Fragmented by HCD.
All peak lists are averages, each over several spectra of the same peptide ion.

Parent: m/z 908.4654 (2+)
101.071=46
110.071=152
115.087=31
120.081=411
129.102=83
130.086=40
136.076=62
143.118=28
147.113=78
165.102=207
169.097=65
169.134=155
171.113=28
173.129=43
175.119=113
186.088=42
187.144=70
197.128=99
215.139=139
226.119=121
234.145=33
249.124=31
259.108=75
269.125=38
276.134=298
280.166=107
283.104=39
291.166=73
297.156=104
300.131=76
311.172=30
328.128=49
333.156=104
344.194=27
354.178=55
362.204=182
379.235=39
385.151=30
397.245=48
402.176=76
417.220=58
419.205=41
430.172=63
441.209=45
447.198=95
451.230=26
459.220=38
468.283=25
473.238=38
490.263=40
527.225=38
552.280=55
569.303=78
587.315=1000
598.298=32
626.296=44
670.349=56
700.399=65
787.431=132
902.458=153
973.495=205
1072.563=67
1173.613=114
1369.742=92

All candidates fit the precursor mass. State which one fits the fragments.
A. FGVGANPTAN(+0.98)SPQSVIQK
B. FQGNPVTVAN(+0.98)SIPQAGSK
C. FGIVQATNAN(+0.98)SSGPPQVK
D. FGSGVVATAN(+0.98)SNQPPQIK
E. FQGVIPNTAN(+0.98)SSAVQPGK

Option B. Match counts for b and y ions: 4 for A, 16 for B, 2 for C, 1 for D and 3 for E.

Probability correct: 99%
Fragment matches: imm(Q) = 101.071 | imm(F) = 120.081 | y1-H2O = 129.102 | y1-NH3 = 130.086 | int VA-CO = 143.118 | y1 = 147.113 | int PV-CO = 169.134 | int VA = 171.113 | int QG = 186.088 | int PV = 197.128 | int PQ = 226.119 | y2 = 234.145 | b2-NH3 = 259.108 | int GNP = 269.125 | b2 = 276.134 | y3 = 291.166 | int PQA = 297.156 | int QGN = 300.131 | int NPV = 311.172 | b3 = 333.156 | y4-H2O = 344.194 | int PQAG = 354.178 | y4 = 362.204 | int PVTV = 397.245 | a4 = 419.205 | b4-NH3 = 430.172 | int PQAGS = 441.209 | b4 = 447.198 | int PVTVA = 468.283 | y5-NH3 = 473.238 | y5 = 490.263 | b5-NH3 = 527.225 | y6-H2O = 569.303 | y6 = 587.315 | b6-NH3 = 626.296 | y7 = 700.399 | y8 = 787.431 | y9 = 902.458 | y10 = 973.495 | y11 = 1072.563 | y12 = 1173.613 | y14 = 1369.742